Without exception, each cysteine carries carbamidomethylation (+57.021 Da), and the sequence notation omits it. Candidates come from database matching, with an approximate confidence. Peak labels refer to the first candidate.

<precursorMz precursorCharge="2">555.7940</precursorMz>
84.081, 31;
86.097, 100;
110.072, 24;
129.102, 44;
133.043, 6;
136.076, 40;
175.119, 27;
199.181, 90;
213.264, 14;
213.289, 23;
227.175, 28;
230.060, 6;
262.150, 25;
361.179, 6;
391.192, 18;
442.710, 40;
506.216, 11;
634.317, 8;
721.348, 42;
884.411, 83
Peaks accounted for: 84.08 imm(K-NH3); 86.10 imm(L/I); 136.08 imm(Y); 175.12 y1; 199.18 a2; 227.18 b2; 262.15 y2; 361.18 y6^2+; 391.19 y3; 442.71 y7^2+; 506.22 y4; 634.32 y5; 721.35 y6; 884.41 y7
What it could be:
1. LIYSKDESR (confidence 0.99)
Theoretical neutral mass: 1109.5717 Da | Precursor error: +1.6 ppm | Cleavages seen: 7 of 8 | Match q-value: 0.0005 | Taxon: Dreissena polymorpha | Neutral mass: 1109.573 Da

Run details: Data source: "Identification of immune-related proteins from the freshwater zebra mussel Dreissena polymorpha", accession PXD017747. The sample analysed here came from Dreissena polymorpha. Cleaved with trypsin. Instrument: Q Exactive HF.